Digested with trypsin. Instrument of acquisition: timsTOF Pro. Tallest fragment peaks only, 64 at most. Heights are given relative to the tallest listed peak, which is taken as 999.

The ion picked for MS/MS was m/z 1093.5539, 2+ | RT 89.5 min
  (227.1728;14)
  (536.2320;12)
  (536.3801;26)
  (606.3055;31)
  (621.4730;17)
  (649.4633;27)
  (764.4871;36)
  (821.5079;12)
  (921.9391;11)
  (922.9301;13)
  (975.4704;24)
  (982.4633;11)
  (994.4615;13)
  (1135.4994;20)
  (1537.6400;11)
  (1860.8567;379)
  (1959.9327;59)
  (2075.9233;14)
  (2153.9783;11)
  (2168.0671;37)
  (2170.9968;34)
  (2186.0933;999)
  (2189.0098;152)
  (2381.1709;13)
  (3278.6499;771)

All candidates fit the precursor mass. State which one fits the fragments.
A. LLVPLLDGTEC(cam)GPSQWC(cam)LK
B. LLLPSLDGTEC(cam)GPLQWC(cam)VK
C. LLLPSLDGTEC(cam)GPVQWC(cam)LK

Answer A: LLVPLLDGTEC(cam)GPSQWC(cam)LK.

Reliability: 0.99
Assignments:
| m/z | ion |
|---|---|
| 606.3055 | y4 |
| 975.4704 | y8 |
| 1135.4994 | y9 |
| 1537.6400 | y13 |
| 1860.8567 | y16 |
| 1959.9327 | y17 |
| 227.1728 | b2 |
| 536.3801 | b5 |
| 649.4633 | b6 |
| 764.4871 | b7 |
| 821.5079 | b8 |
| 621.4730 | a6 |
| 2186.0933 | p |